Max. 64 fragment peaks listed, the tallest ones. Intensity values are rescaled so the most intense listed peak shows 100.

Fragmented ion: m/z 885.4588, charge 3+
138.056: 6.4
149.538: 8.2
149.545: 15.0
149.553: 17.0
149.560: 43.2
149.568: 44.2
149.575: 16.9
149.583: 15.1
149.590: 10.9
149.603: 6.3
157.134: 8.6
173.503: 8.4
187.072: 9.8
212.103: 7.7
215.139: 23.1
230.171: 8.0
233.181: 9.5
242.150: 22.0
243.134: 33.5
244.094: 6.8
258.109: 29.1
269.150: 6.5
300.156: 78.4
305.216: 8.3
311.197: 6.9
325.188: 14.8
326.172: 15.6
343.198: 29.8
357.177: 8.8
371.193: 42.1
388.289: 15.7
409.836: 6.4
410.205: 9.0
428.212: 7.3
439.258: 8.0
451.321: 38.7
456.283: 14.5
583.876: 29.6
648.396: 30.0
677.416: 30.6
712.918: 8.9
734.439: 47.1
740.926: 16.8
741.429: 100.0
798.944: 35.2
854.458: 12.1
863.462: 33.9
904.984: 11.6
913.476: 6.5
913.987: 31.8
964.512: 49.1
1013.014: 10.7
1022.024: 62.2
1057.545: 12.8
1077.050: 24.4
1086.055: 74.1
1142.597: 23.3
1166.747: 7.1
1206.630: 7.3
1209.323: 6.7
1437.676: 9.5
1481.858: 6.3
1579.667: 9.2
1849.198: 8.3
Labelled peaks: 451.321 y1; 677.416 y3; 734.439 y4; 1166.747 y5; 583.876 y5++; 648.396 y6++; 712.918 y7++; 1481.858 y8; 741.429 y8++; 798.944 y9++; 863.462 y10++; 913.987 y11++; 964.512 y12++; 1022.024 y13++; 1057.545 y14++; 1086.055 y15++; 1142.597 y16++; 1206.630 y18++; 243.134 b2; 300.156 b3; 371.193 b4; 854.458 y10-H2O++; 904.984 y11-H2O++; 1013.014 y13-H2O++; 1077.050 y15-H2O++; 215.139 a2; 343.198 a4; 187.072 EG internal; 242.150 GAL internal; 244.094 GAD internal; 258.109 EGA internal; 357.177 LGAD internal; 305.216 intact tag
What it could be: {"LEGALGADTTEDGEEK[TMTpro]GPEK[TMTpro]": "very high"}
Modifications: a TMTpro tag on K16 and a TMTpro tag on K20
Chemical formula: C100[13C]14H186N24[15N]4O43
Cleavages seen: 17 of 19
Protein match: Myoferlin (Myof, Q69ZN7)
Position in protein: 1081-1100
Protein's organism: Mus musculus
Order taken from the database: L1-E2, P18-E19

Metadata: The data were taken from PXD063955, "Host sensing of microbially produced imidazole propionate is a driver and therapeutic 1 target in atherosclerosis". The biological source of the sample is Mus musculus. Proteins were proteolysed with trypsin. Data were collected with HCD fragmentation on Orbitrap Fusion.